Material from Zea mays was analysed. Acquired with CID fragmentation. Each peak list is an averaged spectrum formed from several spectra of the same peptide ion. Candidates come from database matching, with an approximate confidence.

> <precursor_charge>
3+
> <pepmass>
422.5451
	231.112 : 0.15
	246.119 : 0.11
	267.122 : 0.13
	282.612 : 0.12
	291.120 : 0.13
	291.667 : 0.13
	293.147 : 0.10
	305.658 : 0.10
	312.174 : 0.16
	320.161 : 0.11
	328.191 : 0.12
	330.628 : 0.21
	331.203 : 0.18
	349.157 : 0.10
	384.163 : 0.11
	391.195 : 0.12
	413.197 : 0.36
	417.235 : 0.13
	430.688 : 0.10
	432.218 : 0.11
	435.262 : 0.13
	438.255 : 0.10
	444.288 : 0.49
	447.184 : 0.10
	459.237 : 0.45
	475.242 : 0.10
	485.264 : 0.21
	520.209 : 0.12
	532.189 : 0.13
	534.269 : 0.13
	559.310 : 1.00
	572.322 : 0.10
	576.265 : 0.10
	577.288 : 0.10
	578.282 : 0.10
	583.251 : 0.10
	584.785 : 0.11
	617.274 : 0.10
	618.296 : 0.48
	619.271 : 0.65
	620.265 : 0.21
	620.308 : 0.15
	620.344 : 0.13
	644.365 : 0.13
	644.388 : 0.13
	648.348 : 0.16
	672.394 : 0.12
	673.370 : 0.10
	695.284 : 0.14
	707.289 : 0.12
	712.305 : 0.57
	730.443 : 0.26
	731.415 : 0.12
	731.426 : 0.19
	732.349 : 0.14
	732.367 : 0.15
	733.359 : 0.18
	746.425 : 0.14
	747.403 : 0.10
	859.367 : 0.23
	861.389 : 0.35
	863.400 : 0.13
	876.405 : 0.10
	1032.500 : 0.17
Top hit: PHGLELC(cam)FHR
Est. probability: 0.99
Calculated monoisotopic mass: 1264.6135 Da
Intensity explained: 20%
Bonds covered: 6 of 9
Order taken from the database: H2-L4, H9-R10
Fragment ions: 312.174 (y(2)+), 459.237 (y(3)+), 619.271 (y(4)+), 732.367 (y(5)+), 861.389 (y(6)+), 584.785 (y(9)++), 534.269 (b(5)+), 576.265 (y(9)-NH3++), 620.265 (y(4)+ iso1)